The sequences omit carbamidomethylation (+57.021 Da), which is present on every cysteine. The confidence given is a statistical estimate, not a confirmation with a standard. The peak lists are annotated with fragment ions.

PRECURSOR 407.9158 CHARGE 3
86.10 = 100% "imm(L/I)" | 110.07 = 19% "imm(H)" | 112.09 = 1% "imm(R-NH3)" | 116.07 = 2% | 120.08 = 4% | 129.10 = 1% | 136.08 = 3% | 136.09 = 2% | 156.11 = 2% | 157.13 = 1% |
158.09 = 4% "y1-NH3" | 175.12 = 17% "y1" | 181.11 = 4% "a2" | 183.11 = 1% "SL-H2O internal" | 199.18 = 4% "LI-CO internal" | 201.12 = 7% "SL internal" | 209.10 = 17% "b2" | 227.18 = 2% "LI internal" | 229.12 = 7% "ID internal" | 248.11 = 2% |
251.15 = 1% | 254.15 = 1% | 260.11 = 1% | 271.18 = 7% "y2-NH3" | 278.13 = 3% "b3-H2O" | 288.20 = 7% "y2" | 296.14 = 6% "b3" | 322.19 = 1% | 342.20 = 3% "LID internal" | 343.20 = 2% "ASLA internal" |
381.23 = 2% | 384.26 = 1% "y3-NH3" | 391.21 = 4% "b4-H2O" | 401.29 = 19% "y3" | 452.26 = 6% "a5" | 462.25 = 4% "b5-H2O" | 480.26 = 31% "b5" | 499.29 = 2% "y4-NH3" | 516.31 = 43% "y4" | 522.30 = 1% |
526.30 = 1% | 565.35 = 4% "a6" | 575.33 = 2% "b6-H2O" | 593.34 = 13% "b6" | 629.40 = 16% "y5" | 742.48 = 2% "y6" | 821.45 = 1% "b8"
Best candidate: HASLALIDILR
Match confidence: very strong
Elemental formula: C55H96N16O15; Monoisotopic mass: 1220.7241 Da; Precursor error: +1.2 ppm; Matched intensity: 94%; Cleavages seen: 8 of 10; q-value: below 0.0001; Neutral mass: 1220.726 Da

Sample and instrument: Proteins were proteolysed with trypsin. Peptides were fragmented with HCD.